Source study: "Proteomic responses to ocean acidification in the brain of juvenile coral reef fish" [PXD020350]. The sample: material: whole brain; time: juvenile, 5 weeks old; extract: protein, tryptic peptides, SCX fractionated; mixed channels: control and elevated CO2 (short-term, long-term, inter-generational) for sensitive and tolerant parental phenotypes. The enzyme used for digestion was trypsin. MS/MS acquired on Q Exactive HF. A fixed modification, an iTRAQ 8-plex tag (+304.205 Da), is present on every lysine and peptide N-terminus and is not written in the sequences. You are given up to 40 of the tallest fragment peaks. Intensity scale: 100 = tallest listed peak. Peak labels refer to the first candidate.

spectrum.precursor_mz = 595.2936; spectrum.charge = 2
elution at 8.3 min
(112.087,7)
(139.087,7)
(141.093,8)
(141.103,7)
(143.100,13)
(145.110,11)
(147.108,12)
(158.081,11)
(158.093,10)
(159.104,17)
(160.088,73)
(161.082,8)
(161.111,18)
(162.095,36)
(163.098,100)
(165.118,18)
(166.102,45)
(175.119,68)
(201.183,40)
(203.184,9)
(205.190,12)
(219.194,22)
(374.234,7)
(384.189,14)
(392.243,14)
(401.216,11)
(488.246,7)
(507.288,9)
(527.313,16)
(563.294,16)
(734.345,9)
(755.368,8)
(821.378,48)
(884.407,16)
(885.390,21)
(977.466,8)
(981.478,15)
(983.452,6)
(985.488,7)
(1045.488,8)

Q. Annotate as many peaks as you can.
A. y1 +R 175.119 | y3 +PE 401.216 | y4 +S 488.246 | b1 +S 392.243 | y1-NH3 158.093 | y3-NH3 384.189 | y6-CH4SO 734.345 | a2 527.313 | p-CH4SO++ 563.294 | imm R-NH3 112.087

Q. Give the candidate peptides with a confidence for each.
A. SYM(+15.99)SPER (98%)

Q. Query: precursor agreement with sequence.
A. Error in ppm: -2.1 (calculated m/z 595.2949).

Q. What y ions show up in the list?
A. y1, y3 and y4.

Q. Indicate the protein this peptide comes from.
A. Dual specificity mitogen-activated protein kinase kinase 2 (A0A3Q1EH06), residues 231 to 237; number of other genes with the same peptide: 3.